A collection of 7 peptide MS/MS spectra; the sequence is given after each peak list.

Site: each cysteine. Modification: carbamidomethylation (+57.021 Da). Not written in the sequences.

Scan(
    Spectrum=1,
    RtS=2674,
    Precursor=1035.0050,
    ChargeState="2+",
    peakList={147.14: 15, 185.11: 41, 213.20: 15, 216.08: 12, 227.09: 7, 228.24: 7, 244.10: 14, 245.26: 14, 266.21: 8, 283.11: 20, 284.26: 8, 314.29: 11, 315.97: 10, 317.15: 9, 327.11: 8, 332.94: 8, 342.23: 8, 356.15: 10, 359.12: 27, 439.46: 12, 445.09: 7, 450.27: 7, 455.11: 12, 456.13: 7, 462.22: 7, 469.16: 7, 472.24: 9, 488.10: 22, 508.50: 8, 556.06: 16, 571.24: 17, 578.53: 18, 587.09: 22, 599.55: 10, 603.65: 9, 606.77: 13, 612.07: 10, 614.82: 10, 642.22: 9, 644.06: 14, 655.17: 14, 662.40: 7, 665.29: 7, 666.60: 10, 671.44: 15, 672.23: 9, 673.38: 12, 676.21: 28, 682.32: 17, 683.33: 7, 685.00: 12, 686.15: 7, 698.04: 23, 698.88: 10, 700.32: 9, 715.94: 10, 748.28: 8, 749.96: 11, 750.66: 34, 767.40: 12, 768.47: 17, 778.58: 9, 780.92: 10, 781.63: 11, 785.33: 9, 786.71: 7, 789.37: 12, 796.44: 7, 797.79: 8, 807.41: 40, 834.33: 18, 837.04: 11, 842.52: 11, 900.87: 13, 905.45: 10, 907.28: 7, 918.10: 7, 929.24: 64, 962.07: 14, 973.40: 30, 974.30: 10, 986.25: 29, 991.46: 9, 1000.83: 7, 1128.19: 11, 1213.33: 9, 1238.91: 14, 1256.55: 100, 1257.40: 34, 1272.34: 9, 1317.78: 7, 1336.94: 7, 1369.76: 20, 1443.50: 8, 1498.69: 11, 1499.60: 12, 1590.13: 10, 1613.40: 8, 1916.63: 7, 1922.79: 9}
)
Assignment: VLNEDELPSVRPEEEGEK - high, 99%
PTMs: none
Theoretical neutral mass: 2067.9960 Da
Fragment annotation: 1256.55 y11; 929.24 y16(2+); 185.11 a2; 807.41 y14(2+); 1257.40 y11 isotope; 973.40 y8; 1369.76 y12; 571.24 b5; 682.32 b6-H2O; 213.20 b2; 147.14 y1; 962.07 b17(2+); 1499.60 y13 isotope; 749.96 y13(2+); 1498.69 y13; 974.30 y8 isotope; 700.32 b6; 785.33 a7; 1922.79 b17; 327.11 b3; 445.09 y4-NH3; 796.44 b7-NH3; 462.22 y4

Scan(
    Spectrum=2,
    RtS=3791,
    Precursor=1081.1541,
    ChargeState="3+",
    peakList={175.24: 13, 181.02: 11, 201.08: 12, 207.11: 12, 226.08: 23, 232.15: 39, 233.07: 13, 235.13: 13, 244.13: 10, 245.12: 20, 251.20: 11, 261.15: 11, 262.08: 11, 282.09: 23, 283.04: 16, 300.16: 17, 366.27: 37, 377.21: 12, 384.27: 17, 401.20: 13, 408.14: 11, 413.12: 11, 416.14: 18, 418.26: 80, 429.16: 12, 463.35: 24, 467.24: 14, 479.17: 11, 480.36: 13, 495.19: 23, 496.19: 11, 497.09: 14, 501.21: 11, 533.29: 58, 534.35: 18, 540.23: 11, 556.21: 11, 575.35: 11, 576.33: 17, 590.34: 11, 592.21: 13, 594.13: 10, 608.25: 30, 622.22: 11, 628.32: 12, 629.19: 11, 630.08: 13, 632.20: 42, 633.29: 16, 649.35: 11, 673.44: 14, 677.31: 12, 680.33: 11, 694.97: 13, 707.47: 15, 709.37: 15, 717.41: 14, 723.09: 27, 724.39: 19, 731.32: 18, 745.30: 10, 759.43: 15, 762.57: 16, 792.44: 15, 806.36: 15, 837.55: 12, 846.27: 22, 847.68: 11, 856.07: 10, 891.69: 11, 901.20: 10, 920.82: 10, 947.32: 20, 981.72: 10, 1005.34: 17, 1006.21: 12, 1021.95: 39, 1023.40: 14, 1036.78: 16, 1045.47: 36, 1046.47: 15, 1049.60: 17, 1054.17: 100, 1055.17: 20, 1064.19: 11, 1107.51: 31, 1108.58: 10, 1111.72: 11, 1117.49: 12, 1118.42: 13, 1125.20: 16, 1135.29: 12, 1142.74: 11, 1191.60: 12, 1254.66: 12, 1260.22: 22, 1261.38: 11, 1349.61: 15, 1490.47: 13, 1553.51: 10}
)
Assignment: YALDEMPTTLPQGTINM(ox)NQCTDVVDGEGR - high, 99%
PTMs: oxidation on M17
Theoretical neutral mass: 3240.4373 Da
Fragment annotation: 1054.17 y19(2+); 418.26 y4; 533.29 y5; 632.20 y6; 232.15 y2; 366.27 y7(2+); 1107.51 y10; 723.09 b6; 463.35 b4; 846.27 y8; 1260.22 y23(2+); 947.32 y9; 731.32 y7; 534.35 y5 isotope; 633.29 y6 isotope; 1349.61 y12; 175.24 y1; 592.21 b5; 235.13 b2; 207.11 a2; 1117.49 b10-H2O; 1135.29 b10; 1108.58 y10 isotope

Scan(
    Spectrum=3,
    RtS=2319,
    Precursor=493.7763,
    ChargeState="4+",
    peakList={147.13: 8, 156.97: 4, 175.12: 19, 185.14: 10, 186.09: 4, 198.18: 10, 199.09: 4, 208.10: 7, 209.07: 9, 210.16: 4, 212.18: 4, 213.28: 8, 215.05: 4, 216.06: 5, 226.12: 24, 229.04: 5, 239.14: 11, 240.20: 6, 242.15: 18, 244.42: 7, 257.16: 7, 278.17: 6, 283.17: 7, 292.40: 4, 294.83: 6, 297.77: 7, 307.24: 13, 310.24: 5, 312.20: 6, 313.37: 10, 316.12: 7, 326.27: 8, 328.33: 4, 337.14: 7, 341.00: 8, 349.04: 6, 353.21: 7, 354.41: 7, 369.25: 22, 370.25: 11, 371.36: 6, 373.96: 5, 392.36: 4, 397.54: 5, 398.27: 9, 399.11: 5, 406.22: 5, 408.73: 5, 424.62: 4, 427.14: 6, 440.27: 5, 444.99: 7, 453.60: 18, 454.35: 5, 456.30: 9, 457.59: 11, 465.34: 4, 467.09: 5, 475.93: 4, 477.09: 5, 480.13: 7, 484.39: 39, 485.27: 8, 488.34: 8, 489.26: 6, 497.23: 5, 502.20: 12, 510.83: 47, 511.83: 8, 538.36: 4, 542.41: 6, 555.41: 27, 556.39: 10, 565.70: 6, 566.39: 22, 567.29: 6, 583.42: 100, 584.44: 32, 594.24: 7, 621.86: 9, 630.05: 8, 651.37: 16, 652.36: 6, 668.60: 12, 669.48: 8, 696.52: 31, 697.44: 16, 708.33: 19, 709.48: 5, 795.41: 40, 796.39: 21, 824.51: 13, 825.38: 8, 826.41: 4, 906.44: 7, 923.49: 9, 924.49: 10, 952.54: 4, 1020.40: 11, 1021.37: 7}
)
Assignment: RITLVLQQPQSGGPQGHR - high, 99%
PTMs: none
Theoretical neutral mass: 1971.0762 Da
Fragment annotation: 583.42 b5; 510.83 y10(2+); 795.41 y8; 484.39 b4; 584.44 b5 isotope; 696.52 b6; 555.41 a5; 369.25 y3; 796.39 y8 isotope; 175.12 y1; 708.33 y7; 242.15 a2; 651.37 y6; 697.44 b6 isotope; 824.51 b7; 1020.40 y10; 185.14 y3(2+); 923.49 y9; 456.30 a4; 398.27 y8(2+); 326.27 y6(2+); 341.00 y10(3+); 825.38 b7 isotope; 485.27 b4 isotope; 353.21 b3-H2O; 594.24 y5; 1021.37 y10 isotope; 312.20 y2; 709.48 y7 isotope; 497.23 y4; 952.54 b8

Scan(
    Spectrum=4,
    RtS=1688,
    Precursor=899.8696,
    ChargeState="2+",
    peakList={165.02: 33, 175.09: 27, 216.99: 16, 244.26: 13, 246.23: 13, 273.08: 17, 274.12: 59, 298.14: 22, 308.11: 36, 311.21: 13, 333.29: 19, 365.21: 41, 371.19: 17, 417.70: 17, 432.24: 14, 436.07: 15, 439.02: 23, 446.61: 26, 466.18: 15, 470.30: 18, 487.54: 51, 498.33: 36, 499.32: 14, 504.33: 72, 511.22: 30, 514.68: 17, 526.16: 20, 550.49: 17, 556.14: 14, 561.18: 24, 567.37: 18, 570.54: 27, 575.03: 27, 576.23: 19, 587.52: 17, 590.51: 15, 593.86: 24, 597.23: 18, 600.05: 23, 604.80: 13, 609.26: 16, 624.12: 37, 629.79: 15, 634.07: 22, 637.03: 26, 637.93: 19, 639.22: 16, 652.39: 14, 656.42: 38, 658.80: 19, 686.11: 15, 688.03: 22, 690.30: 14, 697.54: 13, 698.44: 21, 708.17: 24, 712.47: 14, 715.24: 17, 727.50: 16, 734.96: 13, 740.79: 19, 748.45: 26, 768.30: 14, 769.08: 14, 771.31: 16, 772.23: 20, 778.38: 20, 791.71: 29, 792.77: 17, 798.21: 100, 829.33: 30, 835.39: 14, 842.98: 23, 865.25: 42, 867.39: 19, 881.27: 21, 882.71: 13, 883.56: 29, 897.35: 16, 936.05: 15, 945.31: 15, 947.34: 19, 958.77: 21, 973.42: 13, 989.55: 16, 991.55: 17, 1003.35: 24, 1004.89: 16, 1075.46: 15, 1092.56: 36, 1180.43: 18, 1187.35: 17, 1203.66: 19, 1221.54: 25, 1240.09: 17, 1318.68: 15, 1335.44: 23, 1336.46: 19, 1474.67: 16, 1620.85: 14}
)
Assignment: FCGVNETENEDNTNR - high, 99%
PTMs: only the fixed ones
Theoretical neutral mass: 1797.7224 Da
Fragment annotation: 504.33 y4; 365.21 b3; 308.11 b2; 1092.56 y9; 175.09 y1; 748.45 y6; 1221.54 y10; 561.18 b5-NH3; 1180.43 b10; 991.55 y8; 1474.67 y13-NH3; 1075.46 y9-NH3; 690.30 b6-NH3; 973.42 y8-H2O

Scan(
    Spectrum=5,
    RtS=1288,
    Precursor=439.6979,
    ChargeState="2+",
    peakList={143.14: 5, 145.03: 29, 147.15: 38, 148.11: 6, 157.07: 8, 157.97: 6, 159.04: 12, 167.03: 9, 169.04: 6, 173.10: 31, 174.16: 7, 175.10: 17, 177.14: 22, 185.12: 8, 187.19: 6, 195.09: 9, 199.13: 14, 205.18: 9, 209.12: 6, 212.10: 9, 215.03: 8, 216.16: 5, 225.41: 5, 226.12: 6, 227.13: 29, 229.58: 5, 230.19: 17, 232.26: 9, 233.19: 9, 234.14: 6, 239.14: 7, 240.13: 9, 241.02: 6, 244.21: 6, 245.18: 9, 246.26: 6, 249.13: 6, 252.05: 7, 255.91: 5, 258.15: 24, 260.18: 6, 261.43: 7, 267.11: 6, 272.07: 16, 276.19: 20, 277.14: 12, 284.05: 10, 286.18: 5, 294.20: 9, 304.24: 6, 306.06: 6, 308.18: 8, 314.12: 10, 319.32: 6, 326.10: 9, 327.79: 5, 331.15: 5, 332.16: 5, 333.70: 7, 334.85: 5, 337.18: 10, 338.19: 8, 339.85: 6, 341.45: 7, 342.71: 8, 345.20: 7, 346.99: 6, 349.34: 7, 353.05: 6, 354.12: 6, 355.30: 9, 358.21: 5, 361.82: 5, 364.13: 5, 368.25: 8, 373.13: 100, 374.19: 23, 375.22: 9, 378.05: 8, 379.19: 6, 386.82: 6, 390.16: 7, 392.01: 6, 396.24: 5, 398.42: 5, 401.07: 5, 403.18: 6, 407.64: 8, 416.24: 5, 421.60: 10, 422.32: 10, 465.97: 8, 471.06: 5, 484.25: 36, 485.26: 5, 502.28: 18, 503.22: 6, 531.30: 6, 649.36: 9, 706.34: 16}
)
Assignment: DGGFEPEK - high, 99%
PTMs: none
Theoretical neutral mass: 877.3818 Da
Fragment annotation: 373.13 y3; 147.15 y1; 173.10 b2; 145.03 a2; 258.15 y2-H2O; 374.19 y3 isotope; 276.19 y2; 502.28 y4; 230.19 b3; 706.34 y6; 649.36 y5; 212.10 b3-H2O; 503.22 y4 isotope

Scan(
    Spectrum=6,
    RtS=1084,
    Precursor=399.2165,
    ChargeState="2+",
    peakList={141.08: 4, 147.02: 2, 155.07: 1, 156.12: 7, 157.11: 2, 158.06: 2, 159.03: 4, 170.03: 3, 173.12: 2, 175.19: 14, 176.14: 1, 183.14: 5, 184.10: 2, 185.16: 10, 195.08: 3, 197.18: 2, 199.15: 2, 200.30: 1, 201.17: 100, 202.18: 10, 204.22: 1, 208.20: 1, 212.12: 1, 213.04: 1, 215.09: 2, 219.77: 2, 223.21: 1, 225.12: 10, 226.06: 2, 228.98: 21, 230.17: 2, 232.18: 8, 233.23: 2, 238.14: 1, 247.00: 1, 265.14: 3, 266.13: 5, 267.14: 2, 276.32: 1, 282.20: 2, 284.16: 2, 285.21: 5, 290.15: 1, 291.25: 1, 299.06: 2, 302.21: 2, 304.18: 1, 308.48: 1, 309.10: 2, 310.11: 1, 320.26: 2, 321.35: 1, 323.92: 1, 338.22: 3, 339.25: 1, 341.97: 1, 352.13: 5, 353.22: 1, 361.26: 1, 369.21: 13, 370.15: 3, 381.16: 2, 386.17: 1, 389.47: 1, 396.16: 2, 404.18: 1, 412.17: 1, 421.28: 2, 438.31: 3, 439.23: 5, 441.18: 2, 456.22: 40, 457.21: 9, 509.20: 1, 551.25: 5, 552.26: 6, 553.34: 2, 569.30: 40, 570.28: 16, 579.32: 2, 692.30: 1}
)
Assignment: DILSHGR - high, 98%
PTMs: none
Theoretical neutral mass: 796.4192 Da
Fragment annotation: 201.17 a2; 569.30 y5; 456.22 y4; 228.98 b2 or y4(2+); 570.28 y5 isotope; 175.19 y1; 369.21 y3; 457.21 y4 isotope; 232.18 y2; 552.26 y5-NH3; 352.13 y3-NH3; 439.23 y4-NH3; 285.21 y5(2+); 551.25 y5-H2O; 438.31 y4-H2O; 370.15 y3 isotope; 553.34 y5-NH3 isotope; 353.22 y3-NH3 isotope

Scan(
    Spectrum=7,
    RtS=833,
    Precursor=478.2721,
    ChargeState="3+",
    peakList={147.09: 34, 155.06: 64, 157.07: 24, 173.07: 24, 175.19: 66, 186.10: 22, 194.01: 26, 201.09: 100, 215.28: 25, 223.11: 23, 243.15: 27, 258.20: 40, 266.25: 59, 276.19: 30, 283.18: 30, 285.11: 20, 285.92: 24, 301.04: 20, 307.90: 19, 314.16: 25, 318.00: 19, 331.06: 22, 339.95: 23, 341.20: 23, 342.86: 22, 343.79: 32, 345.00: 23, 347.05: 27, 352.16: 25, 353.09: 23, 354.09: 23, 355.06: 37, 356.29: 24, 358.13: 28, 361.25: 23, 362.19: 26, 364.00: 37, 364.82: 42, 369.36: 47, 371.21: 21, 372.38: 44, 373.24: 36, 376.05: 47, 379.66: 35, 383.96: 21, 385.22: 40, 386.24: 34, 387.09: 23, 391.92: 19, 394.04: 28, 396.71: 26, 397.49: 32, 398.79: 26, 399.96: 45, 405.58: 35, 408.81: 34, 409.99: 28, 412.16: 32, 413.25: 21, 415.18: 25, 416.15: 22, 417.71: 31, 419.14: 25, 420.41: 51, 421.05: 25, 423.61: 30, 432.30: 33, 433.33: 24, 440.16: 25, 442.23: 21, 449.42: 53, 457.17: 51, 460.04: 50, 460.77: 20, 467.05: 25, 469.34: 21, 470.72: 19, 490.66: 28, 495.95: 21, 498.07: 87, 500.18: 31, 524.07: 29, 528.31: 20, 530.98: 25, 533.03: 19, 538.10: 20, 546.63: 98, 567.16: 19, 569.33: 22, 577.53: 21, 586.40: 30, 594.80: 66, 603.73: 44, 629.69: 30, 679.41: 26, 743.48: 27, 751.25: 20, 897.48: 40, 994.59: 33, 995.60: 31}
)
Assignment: GVQGPPGPTGKPGKR - high, 99%
PTMs: none
Theoretical neutral mass: 1431.7946 Da
Fragment annotation: 546.63 y11(2+); 498.07 y10(2+); 175.19 y1; 449.42 y9(2+); 457.17 y4; 372.38 y7(2+); 364.82 y11(3+); 897.48 y9; 994.59 y10; 629.69 b14(2+); 743.48 y7; 421.05 y8(2+) or b5-H2O; 157.07 b2; 285.11 b3

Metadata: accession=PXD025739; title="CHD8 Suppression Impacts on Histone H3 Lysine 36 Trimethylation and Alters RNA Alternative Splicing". This sample is of Homo sapiens origin. Proteolysis was carried out with trypsin. Acquisition details: instrument Orbitrap Fusion, fragmentation HCD. MS2 resolution: low (0.5 m/z tolerance).